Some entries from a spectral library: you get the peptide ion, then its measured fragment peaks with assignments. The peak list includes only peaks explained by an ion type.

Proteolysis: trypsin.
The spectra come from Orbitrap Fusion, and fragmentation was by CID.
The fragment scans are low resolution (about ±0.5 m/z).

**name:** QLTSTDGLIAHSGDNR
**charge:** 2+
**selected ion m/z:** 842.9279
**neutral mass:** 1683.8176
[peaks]
289.01; 0.24 [y2]
430.13; 0.08 [b4]
520.24; 0.14 [y10^2]
531.14; 0.12 [b5]
548.13; 0.15 [y5]
685.37; 0.11 [y6 or b7-H2O]
686.13; 0.22 [b7-NH3]
756.41; 0.34 [y7]
798.35; 0.13 [b8-H2O]
799.30; 0.31 [b8-NH3]
834.14; 1.00 [prec-H2O^2]
869.54; 0.09 [y8]
929.57; 0.10 [b9]
1379.59; 0.14 [b14-NH3]
1380.65; 0.15 [b14-NH3 13C]
Match confidence: almost certain, 99%